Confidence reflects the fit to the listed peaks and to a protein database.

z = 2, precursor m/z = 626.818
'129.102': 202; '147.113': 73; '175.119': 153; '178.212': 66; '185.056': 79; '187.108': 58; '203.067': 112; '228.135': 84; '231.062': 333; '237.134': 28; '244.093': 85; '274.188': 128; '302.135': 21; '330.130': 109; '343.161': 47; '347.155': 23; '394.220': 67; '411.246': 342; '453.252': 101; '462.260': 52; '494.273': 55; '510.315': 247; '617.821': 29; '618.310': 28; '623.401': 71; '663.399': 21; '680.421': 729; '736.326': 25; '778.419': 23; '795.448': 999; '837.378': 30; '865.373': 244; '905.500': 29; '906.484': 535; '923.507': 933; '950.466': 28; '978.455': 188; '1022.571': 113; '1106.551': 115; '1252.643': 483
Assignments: 175.12 = y1; 274.19 = y2; 411.25 = y3; 510.32 = y4; 623.40 = y5; 680.42 = y6; 795.45 = y7; 923.51 = y8; 462.26 = y8(2+); 1022.57 = y9; 231.06 = b2; 330.13 = b3; 394.22 = y3-NH3; 663.40 = y6-NH3; 778.42 = y7-NH3; 905.50 = y8-H2O; 906.48 = y8-NH3; 453.25 = y8-H2O(2+); 203.07 = a2; 302.14 = a3; 618.31 = precursor-NH3(2+); 228.14 = internal VQ; 237.13 = internal VH; 244.09 = internal QD; 343.16 = internal DVQ
Match: DDVQDGLVHVR
Assignment confidence: very high, 99%
Modified residues: none | Elemental formula: C52H85N17O19 | Calculated monoisotopic mass: 1251.6208 Da | Cleavages seen: 9 of 10 | Precursor neutral mass: 1251.621 Da | Order not fixed by the main ion series: none

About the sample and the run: The study covers Spodoptera frugiperda and Trichoplusia ni. The proteins were cleaved with trypsin. Fragment m/z values are singly charged equivalents where a charge could be assigned, and as recorded otherwise.